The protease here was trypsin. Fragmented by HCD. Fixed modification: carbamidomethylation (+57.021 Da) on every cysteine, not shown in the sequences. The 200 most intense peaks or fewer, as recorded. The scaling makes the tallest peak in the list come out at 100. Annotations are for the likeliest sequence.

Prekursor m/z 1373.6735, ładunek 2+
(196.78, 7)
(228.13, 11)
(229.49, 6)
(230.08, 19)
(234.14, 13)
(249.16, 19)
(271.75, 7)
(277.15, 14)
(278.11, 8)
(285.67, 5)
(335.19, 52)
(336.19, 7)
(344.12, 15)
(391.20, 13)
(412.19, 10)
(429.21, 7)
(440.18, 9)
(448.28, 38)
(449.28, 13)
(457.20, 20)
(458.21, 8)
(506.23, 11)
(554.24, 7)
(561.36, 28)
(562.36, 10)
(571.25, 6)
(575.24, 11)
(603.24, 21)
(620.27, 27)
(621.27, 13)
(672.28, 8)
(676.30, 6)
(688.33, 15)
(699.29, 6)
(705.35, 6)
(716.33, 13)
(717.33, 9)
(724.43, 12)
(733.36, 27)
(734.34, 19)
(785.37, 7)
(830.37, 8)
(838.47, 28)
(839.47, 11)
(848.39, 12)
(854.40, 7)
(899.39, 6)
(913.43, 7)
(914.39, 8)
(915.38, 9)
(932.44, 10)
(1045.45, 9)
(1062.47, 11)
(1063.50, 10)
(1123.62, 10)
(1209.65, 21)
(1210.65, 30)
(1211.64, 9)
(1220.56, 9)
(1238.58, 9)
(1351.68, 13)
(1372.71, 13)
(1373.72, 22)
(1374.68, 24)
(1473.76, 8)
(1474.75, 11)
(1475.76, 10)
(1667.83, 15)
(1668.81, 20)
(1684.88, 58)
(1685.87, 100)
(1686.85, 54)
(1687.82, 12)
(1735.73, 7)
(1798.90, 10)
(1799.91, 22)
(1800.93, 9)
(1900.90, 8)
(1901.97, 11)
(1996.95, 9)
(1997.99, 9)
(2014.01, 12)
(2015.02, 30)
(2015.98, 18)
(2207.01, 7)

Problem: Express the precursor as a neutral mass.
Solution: 2745.332 Da, obtained as 2 × (m/z − 1.00728).

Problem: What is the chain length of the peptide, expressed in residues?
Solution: Peptide length = 24 residues.

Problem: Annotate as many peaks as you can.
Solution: internal-IN = 228.13, internal-ND = 230.08, y2 = 234.14, a2 = 249.16, b2 = 277.15, internal-NY = 278.11, y3 = 335.19, internal-NDN = 344.12, b3 = 391.20, y4 = 448.28, internal-INDN = 457.20, internal-INDN iso1 = 458.21, b4 = 506.23, y5 = 561.36, y5 iso1 = 562.36, b5-NH3 = 603.24, b5 = 620.27, b5 iso1 = 621.27, b6-NH3 = 716.33, b6-NH3 iso1 = 717.33, y6 = 724.43, b6 = 733.36, b7-NH3 = 830.37, y7 = 838.47, y7 iso1 = 839.47, b9-NH3 = 1045.45, y11 = 1209.65, y11 iso1 = 1210.65, y13 = 1473.76, y13 iso1 = 1474.75, y13 iso2 = 1475.76, y15-NH3 = 1667.83, y15 = 1684.88, y16 = 1798.90, y18-NH3 = 1996.95, y18 = 2014.01

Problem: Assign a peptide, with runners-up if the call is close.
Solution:
* YINDNINTNPNTYSGNINYIITSK (confidence 0.99)

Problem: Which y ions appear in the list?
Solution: y2, y3, y4, y5, y6, y7, y11, y13, y15, y16 and y18.